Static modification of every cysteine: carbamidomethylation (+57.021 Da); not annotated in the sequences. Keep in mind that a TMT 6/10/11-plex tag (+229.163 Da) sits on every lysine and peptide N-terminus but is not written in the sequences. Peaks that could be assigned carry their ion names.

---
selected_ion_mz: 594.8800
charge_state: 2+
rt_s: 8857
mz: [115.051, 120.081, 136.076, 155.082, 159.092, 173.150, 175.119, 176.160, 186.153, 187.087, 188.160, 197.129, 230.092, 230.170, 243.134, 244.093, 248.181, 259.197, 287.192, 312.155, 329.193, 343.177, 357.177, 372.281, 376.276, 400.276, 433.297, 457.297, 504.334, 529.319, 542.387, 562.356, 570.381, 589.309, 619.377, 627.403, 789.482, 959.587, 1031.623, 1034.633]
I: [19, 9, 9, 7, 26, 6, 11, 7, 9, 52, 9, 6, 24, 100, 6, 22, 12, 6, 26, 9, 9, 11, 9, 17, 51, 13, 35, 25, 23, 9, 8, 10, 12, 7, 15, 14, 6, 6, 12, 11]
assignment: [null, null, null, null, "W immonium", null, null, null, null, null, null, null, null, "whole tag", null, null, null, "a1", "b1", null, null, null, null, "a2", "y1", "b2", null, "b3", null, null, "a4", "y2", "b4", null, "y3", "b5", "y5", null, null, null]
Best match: GLGLGWK, 99%
Modifications: only the fixed ones; Intensity explained: 48%; Bonds covered: 6 of 6

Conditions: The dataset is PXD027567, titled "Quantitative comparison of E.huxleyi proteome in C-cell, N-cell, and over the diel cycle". The sample originates from Emiliania huxleyi. Quantitative TMT proteomics of whole-cell Emiliania huxleyi proteome over a 24 hour light/dark cycle, and comparing calcifying C-cells with non-calcifying N-cells. The design samples time points across the diel cycle. The proteins underwent trypsin digestion. Precursors were fragmented using HCD; instrument: Q Exactive HF.